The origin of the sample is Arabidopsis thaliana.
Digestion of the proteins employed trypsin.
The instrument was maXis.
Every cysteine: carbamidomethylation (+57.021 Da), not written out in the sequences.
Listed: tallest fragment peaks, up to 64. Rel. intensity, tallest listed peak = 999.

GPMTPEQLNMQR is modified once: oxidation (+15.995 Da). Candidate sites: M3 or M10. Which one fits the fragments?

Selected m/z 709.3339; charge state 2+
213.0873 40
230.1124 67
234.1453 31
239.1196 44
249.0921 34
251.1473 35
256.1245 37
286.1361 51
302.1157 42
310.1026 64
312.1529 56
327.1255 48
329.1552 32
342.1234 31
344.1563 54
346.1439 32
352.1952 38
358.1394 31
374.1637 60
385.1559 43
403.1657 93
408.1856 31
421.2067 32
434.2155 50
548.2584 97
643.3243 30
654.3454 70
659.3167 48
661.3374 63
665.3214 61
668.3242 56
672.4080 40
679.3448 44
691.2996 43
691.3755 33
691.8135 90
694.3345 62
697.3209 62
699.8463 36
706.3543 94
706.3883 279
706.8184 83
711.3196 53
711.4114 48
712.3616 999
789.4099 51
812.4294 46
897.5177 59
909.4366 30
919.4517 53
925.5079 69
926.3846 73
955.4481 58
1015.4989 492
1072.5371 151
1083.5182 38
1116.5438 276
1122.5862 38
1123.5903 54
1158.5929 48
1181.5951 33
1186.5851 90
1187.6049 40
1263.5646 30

The modification is on M3: GPM[+15.9949]TPEQLNMQR. Supporting ion data: y4 at 548.2584, y8 at 1015.4989 and y9 at 1116.5438. Fit: M3, not M10.

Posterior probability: 0.99
Annotated peaks:
ion	m/z
b3	302.1157
int(PM[+15.9949]T)	346.1439
b4-H2O	385.1559
b4	403.1657
y3	434.2155
y4	548.2584
y5	661.3374
y6	789.4099
y8	1015.4989
y9	1116.5438
y10	1263.5646